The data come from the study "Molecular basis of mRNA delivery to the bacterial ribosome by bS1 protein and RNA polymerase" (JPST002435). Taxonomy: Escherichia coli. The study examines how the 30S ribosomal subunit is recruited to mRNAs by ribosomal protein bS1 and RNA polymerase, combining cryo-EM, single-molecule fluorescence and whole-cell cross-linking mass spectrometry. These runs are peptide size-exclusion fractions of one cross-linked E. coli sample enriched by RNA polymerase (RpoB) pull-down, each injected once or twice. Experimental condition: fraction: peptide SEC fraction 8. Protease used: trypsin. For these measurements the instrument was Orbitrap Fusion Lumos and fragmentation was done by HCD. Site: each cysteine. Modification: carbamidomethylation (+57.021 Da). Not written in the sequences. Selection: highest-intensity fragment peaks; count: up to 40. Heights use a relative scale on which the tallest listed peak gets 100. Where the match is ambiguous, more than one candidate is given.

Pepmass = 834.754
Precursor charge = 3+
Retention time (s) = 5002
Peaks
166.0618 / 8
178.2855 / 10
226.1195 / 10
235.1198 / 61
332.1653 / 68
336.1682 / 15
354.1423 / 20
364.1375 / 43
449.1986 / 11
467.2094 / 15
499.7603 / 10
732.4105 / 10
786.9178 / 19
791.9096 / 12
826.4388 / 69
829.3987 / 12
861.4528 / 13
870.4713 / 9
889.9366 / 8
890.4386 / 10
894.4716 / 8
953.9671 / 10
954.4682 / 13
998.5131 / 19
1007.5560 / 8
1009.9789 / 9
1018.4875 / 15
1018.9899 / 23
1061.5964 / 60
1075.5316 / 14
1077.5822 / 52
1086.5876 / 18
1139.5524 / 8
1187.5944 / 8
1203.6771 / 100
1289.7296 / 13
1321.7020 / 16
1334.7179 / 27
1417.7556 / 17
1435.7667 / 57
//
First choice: SRADLIVDTSEMSVHELAEMLR
Posterior probability: 60%
Other candidates: other (40%)
Observed mass: 2501.240 Da
Fragment assignments:
998.51 → y_8
861.45 → y_7
732.41 → y_6
499.76 → y_8++
870.47 → b_8
1187.59 → b_11